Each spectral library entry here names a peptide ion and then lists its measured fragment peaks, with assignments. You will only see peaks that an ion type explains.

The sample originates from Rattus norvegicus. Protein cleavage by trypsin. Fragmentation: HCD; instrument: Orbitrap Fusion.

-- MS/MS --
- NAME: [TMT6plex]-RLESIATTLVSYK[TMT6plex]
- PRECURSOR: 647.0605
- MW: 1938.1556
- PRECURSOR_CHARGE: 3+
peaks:
m=136.0755 h=122 "Imm-Y"
m=230.1699 h=1000 "cleaved tag"
m=314.7029 h=59 "b3(2+)"
m=358.2189 h=108 "b4(2+)"
m=376.2760 h=610 "y1"
m=414.7615 h=91 "b5(2+)"
m=443.2509 h=117 "internal LESI"
m=450.2795 h=249 "b6(2+)"
m=491.7978 h=232 "b7-H2O(2+)"
m=500.8029 h=189 "b7(2+)"
m=539.3394 h=314 "y2"
m=542.3215 h=360 "b8-H2O(2+)"
m=551.3270 h=255 "b8(2+)"
m=607.8703 h=66 "b9(2+)"
m=626.3710 h=773 "y3"
m=698.4026 h=76 "b4-NH3"
m=715.4282 h=76 "b4"
m=725.4396 h=361 "y4"
m=800.5186 h=84 "a5"
m=811.4868 h=57 "b5-NH3"
m=828.5144 h=57 "b5"
m=838.5236 h=87 "y5"
m=871.5547 h=77 "a6"
m=899.5523 h=92 "b6"
m=1000.5953 h=56 "b7"
m=1073.6499 h=116 "a8"
m=1083.6365 h=98 "b8-H2O"
m=1101.6445 h=109 "b8"
Probability correct: 99%

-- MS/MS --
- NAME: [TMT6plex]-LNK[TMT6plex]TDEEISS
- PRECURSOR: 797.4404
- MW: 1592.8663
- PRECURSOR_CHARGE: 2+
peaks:
m=175.0711 h=26 "y2-H2O"
m=193.0817 h=34 "y2"
m=230.1700 h=740 "cleaved tag"
m=315.2594 h=119 "a1"
m=343.2545 h=155 "b1"
m=429.3031 h=28 "a2"
m=457.2978 h=116 "b2"
m=472.3081 h=24 "internal NK[TMT6plex]"
m=515.8190 h=1000 "b5(2+)"
m=574.3403 h=26 "internal K[TMT6plex]TD"
m=580.3406 h=426 "b6(2+)"
m=644.8618 h=581 "b7(2+)"
m=688.3832 h=78 "internal NK[TMT6plex]TD"
m=701.4041 h=55 "b8(2+)"
m=744.9196 h=28 "b9(2+)"
m=1030.6295 h=78 "b5"
m=1159.6718 h=37 "b6"
m=1260.7212 h=41 "a7"
m=1288.7152 h=36 "b7"
Probability correct: 99%

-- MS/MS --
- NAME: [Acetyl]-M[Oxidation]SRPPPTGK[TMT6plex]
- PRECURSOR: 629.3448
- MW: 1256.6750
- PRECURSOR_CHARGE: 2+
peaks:
m=190.0530 h=26 "b1"
m=230.1701 h=168 "cleaved tag"
m=316.2021 h=59 "y4(2+)"
m=341.1934 h=31 "internal SRP"
m=364.7294 h=164 "y5(2+)"
m=369.1884 h=178 "b3-CH4SO"
m=413.2556 h=133 "y6(2+)"
m=433.2989 h=45 "y2"
m=491.3059 h=97 "y7(2+)"
m=534.8224 h=98 "y8(2+)"
m=597.3457 h=1000 "precursor-CH4SO(2+)"
m=631.3982 h=134 "y4"
m=728.4508 h=225 "y5"
m=825.5037 h=217 "y6"
Probability correct: 98%

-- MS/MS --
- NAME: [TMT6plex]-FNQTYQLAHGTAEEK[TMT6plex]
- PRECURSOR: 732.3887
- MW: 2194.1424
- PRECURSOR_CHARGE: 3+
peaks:
m=136.0755 h=184 "Imm-Y"
m=181.1084 h=29 "internal AH-CO"
m=195.0876 h=92 "internal HG"
m=209.1030 h=50 "internal AH"
m=230.1700 h=1000 "cleaved tag"
m=292.1289 h=29 "internal YQ"
m=349.2436 h=31 "a1"
m=359.2490 h=29 "y1-NH3"
m=367.1725 h=27 "internal AHGT"
m=376.2762 h=684 "y1"
m=377.2391 h=77 "b1"
m=491.2815 h=119 "b2"
m=505.3188 h=129 "y2"
m=591.3443 h=57 "a3"
m=619.3406 h=171 "b3"
m=634.3620 h=87 "y3"
m=692.3934 h=39 "a4"
m=702.3770 h=92 "b4-H2O"
m=705.3976 h=81 "y4"
m=720.3876 h=256 "b4"
m=806.4456 h=56 "y5"
m=855.4561 h=53 "a5"
m=863.4666 h=186 "y6"
m=883.4505 h=154 "b5"
m=983.5167 h=49 "a6"
m=1000.5239 h=59 "y7"
m=1011.5090 h=230 "b6"
m=1124.5947 h=67 "b7"
m=1195.6304 h=38 "b8"
Probability correct: 99%